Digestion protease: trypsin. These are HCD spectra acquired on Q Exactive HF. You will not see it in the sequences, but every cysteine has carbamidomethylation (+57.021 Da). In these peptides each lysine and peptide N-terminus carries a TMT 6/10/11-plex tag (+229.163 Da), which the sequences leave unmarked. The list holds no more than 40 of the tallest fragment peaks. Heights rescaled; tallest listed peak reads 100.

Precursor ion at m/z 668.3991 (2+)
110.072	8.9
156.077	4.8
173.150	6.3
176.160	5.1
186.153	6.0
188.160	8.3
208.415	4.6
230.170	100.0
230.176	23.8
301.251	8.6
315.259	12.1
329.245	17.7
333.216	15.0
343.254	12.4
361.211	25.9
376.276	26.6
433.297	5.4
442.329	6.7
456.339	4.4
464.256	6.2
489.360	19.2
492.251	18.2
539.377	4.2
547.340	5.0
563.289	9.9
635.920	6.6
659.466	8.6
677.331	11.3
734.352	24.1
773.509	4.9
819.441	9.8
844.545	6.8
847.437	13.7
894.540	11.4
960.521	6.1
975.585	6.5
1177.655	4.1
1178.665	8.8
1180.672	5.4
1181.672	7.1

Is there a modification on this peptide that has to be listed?
None to report.

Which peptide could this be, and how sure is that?
MMANGILK (confident, 99%)

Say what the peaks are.
230.170 cleaved tag | 333.216 a1 | 361.211 b1 | 376.276 y1 | 464.256 a2 | 489.360 y2 | 492.251 b2 | 563.289 b3 | 659.466 y4 | 677.331 b4 | 734.352 b5 | 773.509 y5 | 819.441 a6 | 844.545 y6 | 847.437 b6 | 960.521 b7 | 975.585 y7

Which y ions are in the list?
y1, y2, y4, y5, y6 and y7.

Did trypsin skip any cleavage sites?
Count: 0.

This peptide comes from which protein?
Adenosylhomocysteinase (AHCY, P23526), residues 167 to 174.